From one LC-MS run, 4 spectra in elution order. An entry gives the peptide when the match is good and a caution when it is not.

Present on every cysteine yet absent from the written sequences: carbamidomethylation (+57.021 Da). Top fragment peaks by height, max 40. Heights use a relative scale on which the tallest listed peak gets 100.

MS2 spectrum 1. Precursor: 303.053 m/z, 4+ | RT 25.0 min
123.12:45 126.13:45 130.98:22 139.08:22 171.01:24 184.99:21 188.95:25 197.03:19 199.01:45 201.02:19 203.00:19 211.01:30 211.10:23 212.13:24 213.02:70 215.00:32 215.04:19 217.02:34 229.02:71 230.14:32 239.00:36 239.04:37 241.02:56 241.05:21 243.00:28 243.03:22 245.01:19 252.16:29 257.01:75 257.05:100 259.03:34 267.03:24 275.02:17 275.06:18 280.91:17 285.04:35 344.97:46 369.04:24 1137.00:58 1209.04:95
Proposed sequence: none found

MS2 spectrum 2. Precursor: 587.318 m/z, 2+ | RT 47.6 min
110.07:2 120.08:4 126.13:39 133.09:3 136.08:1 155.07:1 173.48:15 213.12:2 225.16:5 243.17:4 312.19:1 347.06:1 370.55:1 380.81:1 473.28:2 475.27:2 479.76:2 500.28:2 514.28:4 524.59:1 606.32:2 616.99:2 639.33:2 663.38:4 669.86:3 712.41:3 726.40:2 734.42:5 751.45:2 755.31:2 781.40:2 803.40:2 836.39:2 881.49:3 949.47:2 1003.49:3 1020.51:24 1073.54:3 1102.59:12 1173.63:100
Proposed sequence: unidentified

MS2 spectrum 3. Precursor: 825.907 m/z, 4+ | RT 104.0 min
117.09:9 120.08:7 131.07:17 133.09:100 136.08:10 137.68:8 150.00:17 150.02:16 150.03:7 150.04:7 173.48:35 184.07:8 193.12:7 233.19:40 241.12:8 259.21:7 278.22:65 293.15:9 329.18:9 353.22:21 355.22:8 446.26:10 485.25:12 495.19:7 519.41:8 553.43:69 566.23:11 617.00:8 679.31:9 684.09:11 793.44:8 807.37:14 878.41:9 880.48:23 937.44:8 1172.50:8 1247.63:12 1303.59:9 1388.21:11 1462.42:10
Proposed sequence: AFM[Oxidation]EALQAGADISMIGQFGVGFYSAYLVAEK
Confidence: 90%
Labelled peaks: y4 at 446.26 | y7 +AYL at 793.44 | y8 +S at 880.48 | y11 +GFY at 1247.63 | b4 at 495.19 | b5 +A at 566.23 | b6 +L at 679.31 | b7 +Q at 807.37 | b8 +A at 878.41 | b13-H2O at 1303.59 | imm(F) at 120.08 | imm(Y) at 136.08

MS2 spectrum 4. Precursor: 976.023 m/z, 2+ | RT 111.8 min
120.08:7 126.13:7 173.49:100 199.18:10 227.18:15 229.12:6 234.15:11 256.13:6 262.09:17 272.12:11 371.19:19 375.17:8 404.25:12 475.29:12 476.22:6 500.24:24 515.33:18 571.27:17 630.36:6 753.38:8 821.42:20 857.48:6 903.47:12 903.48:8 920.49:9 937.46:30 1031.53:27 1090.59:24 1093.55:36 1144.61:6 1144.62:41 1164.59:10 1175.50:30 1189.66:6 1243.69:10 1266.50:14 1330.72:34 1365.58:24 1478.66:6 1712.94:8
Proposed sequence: TATFSISVLQCLDIQVR
Confidence: 90%
Labelled peaks: y4 at 515.33 | y5 +D at 630.36 | y7 +CL at 903.47 | y8 +Q at 1031.53 | y9 +L at 1144.62 | y10 +V at 1243.69 | y11 +S at 1330.72 | b3-H2O at 256.13 | imm(F) at 120.08

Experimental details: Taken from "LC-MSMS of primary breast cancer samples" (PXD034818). The sample derives from Homo sapiens. The study characterized the MHC class I immunopeptidome of primary breast tumours from two subtypes, hormone-receptor positive and triple negative, to find tumour-specific and tumour-associated antigens for immunotherapy. Peptide identifications were made against personalized proteogenomic databases built from each tumour's RNA-Seq data. This deposit holds a subset of the tumours, several injected twice. MHC I-associated peptides were eluted from fresh frozen tumours, labelled with TMTzero and desalted on C18. They were analysed by nanoLC (C18, 90 min gradient) on an Orbitrap Fusion with HCD MS/MS. Conditions of this sample: material: primary breast tumour tissue; clinical group: triple-negative breast cancer; treatment: none (no chemotherapy before resection); extract: MHC class I-associated peptides. Digestion of the proteins employed trypsin. Spectra were acquired on Orbitrap Fusion.